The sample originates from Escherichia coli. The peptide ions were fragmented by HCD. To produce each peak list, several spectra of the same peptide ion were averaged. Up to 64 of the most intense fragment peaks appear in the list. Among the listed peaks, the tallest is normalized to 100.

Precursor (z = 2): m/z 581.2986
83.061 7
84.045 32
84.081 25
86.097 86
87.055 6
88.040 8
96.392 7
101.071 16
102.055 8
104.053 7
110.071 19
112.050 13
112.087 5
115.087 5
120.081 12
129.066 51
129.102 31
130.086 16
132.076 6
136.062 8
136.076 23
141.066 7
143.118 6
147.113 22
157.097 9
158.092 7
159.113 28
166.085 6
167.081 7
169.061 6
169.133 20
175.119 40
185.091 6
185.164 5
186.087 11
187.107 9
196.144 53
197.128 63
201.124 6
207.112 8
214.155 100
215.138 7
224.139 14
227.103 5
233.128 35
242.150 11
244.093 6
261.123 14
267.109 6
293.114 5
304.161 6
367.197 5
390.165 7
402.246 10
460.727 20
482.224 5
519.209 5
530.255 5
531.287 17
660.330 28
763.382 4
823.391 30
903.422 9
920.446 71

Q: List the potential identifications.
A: QIPYEENIR
Chance of being right: 0.99

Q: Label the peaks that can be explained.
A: 175.119: y1 | 402.246: y3 | 531.287: y4 | 660.330: y5 | 823.391: y6 | 920.446: y7 | 460.727: y7^2+ | 242.150: b2 | 158.092: y1-NH3 | 903.422: y7-NH3 | 224.139: b2-H2O | 101.071: a1 | 214.155: a2 | 233.128: int(PY-CO) | 244.093: int(EN) | 261.123: int(PY) | 293.114: int(YE) | 390.165: int(PYE) | 519.209: int(PYEE) | 84.045: imm. E-H2O | 86.097: imm. L/I | 87.055: imm. N | 102.055: imm. E | 112.087: imm. R-NH3 | 136.076: imm. Y

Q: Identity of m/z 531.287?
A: Peak m/z 531.287 -> y4: the last 4 residues (ENIR), charge 1+.

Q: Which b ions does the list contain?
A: b2.

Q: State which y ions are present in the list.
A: y1, y3, y4, y5, y6 and y7.

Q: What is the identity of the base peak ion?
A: The peak at m/z 214.155 is a2: the first 2 residues (QI), charge 1+, minus CO.